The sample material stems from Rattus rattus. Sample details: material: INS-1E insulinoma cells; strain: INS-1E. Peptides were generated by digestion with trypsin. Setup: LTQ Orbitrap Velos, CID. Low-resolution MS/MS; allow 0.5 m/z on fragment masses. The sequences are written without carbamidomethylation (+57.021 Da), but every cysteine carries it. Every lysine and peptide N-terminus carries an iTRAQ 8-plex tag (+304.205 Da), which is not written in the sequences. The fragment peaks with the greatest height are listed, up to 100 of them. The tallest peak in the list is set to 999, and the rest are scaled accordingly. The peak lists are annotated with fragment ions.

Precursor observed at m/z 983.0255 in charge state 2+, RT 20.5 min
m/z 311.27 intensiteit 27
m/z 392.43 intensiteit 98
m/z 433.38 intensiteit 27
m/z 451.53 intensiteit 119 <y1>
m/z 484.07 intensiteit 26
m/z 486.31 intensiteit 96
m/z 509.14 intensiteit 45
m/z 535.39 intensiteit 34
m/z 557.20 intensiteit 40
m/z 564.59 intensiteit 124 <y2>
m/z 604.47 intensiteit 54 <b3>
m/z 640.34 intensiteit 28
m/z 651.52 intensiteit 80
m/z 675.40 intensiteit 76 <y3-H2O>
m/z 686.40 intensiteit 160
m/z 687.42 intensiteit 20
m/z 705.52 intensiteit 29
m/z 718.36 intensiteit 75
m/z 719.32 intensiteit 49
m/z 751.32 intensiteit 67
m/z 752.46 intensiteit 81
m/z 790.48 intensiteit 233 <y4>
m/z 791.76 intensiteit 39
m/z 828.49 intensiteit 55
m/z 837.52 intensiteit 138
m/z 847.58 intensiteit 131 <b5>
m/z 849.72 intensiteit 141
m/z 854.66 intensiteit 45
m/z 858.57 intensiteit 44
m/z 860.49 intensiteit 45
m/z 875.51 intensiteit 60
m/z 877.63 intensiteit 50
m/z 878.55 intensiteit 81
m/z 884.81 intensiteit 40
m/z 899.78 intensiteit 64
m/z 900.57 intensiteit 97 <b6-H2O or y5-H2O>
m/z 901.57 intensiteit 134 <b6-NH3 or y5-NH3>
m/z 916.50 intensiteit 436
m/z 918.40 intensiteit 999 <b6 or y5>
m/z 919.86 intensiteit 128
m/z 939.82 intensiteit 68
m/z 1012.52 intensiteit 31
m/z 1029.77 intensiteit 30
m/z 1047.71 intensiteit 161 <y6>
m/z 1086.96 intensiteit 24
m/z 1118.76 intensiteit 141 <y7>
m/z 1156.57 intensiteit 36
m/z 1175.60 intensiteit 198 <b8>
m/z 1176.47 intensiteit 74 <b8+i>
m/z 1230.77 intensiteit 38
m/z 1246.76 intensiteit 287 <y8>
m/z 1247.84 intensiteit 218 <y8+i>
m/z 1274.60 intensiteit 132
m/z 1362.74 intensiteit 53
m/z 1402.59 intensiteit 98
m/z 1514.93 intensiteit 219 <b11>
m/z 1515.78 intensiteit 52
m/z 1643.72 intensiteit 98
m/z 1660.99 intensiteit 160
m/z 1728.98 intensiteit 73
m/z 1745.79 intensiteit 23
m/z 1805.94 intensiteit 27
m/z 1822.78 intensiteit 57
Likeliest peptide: QNGDQAEQPELK (0.99)
PTMs: only the fixed ones
Chemical formula: C69[13C]14H137N23[15N]2O29
Theoretical neutral mass: 1964.0424 Da
Precursor mass error: -3.0 ppm
Matched intensity: 49%
Cleavages seen: 7 of 11
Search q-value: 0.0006
Protein: Forkhead box K2 (Foxk2, A0A8I6A5H3)
Protein positions: 609-620